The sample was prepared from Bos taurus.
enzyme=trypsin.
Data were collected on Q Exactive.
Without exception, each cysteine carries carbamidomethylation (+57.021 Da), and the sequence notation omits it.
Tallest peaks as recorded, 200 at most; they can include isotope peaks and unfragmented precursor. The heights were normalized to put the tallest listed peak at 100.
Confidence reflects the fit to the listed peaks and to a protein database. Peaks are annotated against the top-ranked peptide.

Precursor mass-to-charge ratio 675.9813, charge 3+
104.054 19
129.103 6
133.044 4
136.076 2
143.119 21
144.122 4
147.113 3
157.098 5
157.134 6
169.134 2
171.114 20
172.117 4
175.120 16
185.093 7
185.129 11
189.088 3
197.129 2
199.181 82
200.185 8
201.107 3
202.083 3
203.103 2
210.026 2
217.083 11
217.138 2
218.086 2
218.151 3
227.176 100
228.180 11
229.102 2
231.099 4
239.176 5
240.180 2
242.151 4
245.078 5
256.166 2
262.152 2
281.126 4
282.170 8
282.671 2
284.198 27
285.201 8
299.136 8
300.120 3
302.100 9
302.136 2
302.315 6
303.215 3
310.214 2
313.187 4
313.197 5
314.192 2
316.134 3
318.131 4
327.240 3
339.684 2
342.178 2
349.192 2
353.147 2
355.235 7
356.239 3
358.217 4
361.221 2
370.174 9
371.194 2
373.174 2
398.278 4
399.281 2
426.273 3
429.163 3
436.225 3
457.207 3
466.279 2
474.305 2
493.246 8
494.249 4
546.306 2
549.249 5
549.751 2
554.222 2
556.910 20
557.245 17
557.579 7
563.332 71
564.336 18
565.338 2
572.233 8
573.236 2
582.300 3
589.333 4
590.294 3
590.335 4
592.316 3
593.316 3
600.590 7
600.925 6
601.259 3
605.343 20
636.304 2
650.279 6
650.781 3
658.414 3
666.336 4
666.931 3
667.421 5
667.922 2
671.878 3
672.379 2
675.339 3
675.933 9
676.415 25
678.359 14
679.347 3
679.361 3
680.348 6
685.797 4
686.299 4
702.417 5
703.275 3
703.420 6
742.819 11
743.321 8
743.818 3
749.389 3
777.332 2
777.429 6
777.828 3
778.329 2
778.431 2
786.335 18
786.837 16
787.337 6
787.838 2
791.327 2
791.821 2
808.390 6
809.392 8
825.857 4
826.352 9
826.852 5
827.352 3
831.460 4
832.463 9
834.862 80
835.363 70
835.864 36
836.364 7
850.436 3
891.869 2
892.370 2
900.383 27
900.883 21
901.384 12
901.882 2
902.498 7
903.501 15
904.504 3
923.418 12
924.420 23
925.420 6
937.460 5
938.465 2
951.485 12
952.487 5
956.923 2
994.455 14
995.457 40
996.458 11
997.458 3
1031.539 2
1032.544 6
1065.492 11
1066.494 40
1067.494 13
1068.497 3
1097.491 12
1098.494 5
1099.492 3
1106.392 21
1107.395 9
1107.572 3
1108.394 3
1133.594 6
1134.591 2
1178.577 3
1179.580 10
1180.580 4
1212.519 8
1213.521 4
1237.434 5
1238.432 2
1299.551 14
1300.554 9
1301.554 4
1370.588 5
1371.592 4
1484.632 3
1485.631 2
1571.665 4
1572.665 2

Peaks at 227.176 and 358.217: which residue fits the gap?
The residue matching the gap of 131.041 is methionine (M), residue mass 131.040.

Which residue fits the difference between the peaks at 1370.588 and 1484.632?
The two peaks differ by 114.044; this matches asparagine (N), residue mass 114.043.

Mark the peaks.
* 227.176 = b2
* 199.181 = a2
* 834.862 = y14++
* 563.332 = y4
* 835.363 = y14++ isotope
* 835.864 = y14++ 2nd isotope
* 900.383 = y15++
* 900.883 = y15++ isotope
* 556.910 = y14+++
* 104.054 = M immonium
* 786.335 = y13++
* 564.336 = y4 isotope
* 557.245 = y14+++ isotope
* 786.837 = y13++ isotope
* 175.120 = y1
* 1299.551 = y10
* 678.359 = y5
* 1097.491 = y8
* 901.384 = y15++ 2nd isotope
* 742.819 = y12++
* 228.180 = b2 isotope
* 370.174 = int PSNA
* 826.352 = y14-NH3++
* 1300.554 = y10 isotope
* 1212.519 = y9
* 200.185 = a2 isotope
* 282.170 = y4++
* 299.136 = int PSN
* 572.233 = int PSNASD
* 743.321 = y12++ isotope
* 836.364 = y14++ 3rd isotope
* 557.579 = y14+++ 2nd isotope
* 185.093 = int PS
* 600.590 = y15+++
* 787.337 = y13++ 2nd isotope
* 777.429 = y6
* 650.279 = y10++
* 600.925 = y15+++ isotope
* 937.460 = y7
* 826.852 = y14-NH3++ isotope
* 157.098 = int PS-CO
* 1098.494 = y8 isotope
* 1370.588 = y11
* 549.249 = y8++
* 1301.554 = y10 2nd isotope
* 133.044 = C(cam) immonium
* 685.797 = y11++
* 281.126 = int PSN-H2O
* 1213.521 = y9 isotope
* 825.857 = y14-H2O++
* 1371.592 = y11 isotope
* 686.299 = y11++ isotope
* 358.217 = b3
* 1571.665 = y13
* 777.828 = y13-NH3++
* 679.361 = y5 isotope
* 1099.492 = y8 2nd isotope
* 743.818 = y12++ 2nd isotope
* 601.259 = y15+++ 2nd isotope
* 303.215 = y2
* 316.134 = int MPS
* 1484.632 = y12
* 650.781 = y10++ isotope
* 202.083 = int SN
* 827.352 = y14-NH3++ 2nd isotope
* 201.107 = int MP-CO
* 457.207 = int PSNAS
* 1485.631 = y12 isotope
* 891.869 = y15-NH3++
* 777.332 = y13-H2O++
* 565.338 = y4 2nd isotope
* 938.465 = y7 isotope
* 778.431 = y6 isotope
* 546.306 = y4-NH3
* 1572.665 = y13 isotope
* 549.751 = y8++ isotope
* 229.102 = int MP
* 282.671 = y4++ isotope
* 573.236 = int PSNASD isotope
* 892.370 = y15-NH3++ isotope
* 778.329 = y13-NH3++ isotope
* 339.684 = y5++
* 136.076 = Y immonium
* 466.279 = y3
* 956.923 = y16++
* 901.882 = y15++ 3rd isotope
* 787.838 = y13++ 3rd isotope

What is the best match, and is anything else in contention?
LLMPSNASDCCVDPYKR, probability 99%